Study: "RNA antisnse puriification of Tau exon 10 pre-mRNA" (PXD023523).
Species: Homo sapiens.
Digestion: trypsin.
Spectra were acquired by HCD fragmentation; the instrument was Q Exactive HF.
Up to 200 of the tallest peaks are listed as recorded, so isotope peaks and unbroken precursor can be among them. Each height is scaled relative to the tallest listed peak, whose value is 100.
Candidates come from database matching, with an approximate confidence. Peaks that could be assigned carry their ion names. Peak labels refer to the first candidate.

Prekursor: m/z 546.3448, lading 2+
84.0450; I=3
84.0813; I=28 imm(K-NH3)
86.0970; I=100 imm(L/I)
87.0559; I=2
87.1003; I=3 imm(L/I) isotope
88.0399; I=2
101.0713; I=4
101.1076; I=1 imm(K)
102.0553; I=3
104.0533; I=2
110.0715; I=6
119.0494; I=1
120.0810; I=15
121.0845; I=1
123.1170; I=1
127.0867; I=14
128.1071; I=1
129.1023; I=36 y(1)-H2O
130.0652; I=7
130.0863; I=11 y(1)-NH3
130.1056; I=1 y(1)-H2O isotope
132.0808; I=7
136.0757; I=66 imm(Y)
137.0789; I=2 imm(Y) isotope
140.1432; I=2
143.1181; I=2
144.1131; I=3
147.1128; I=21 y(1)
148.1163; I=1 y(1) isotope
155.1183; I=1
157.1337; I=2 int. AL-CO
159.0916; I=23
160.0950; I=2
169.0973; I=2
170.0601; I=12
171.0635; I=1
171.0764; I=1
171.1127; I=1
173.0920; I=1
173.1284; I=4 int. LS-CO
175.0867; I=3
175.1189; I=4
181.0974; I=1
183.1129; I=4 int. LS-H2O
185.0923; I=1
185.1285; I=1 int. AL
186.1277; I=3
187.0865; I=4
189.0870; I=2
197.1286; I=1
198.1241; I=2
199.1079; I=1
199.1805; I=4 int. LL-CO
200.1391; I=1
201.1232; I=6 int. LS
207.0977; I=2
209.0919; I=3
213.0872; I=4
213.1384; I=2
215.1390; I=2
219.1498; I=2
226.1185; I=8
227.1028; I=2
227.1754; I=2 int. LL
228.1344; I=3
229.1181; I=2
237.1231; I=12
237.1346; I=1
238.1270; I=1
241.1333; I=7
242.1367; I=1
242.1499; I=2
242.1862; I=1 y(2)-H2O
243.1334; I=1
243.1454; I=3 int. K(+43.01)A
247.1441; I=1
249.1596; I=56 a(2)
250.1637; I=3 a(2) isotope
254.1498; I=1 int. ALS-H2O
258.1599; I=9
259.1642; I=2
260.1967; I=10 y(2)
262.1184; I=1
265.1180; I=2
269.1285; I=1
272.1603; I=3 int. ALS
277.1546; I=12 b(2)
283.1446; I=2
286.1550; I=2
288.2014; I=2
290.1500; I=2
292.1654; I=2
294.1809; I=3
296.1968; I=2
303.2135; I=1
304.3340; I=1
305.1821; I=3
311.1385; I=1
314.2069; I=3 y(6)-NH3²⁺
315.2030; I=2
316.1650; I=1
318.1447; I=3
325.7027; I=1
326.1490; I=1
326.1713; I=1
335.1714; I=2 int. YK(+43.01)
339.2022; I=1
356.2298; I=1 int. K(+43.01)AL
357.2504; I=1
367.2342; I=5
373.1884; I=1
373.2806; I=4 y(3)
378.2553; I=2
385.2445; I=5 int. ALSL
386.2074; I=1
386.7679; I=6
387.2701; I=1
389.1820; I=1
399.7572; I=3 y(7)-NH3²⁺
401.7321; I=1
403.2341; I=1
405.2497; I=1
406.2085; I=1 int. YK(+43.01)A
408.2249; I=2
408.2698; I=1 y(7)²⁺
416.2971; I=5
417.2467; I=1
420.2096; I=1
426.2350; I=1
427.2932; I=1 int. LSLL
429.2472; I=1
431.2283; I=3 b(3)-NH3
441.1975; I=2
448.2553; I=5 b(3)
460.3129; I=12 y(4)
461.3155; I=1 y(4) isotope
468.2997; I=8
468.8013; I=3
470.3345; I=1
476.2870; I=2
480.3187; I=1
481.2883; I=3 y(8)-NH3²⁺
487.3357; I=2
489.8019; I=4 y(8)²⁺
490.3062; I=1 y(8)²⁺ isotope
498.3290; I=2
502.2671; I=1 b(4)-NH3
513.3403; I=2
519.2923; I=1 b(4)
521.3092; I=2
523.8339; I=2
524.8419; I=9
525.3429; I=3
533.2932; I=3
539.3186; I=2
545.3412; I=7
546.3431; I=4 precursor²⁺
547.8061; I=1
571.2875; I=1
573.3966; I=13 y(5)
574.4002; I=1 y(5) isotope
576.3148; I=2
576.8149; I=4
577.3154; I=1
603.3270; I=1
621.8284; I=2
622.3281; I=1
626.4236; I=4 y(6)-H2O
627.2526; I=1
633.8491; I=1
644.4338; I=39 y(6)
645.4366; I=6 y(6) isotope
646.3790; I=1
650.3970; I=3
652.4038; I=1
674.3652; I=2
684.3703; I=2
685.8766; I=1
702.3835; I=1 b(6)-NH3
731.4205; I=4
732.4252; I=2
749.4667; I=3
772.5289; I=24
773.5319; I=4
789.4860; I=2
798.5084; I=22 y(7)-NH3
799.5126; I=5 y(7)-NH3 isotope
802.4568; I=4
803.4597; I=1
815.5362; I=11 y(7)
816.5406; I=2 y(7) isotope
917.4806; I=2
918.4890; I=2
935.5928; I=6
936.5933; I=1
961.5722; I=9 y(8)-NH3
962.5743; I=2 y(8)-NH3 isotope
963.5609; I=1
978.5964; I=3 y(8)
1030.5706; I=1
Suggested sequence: LYK(+43.01)ALSLLK
Chance of being right: 0.90
Alternative assignments: -
Calculated monoisotopic mass: 1090.6750 Da
Precursor error: +0.0 ppm
Backbone bonds with an ion: 8 of 8
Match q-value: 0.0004
Observed mass: 1090.675 Da
Residues the ladder does not order: none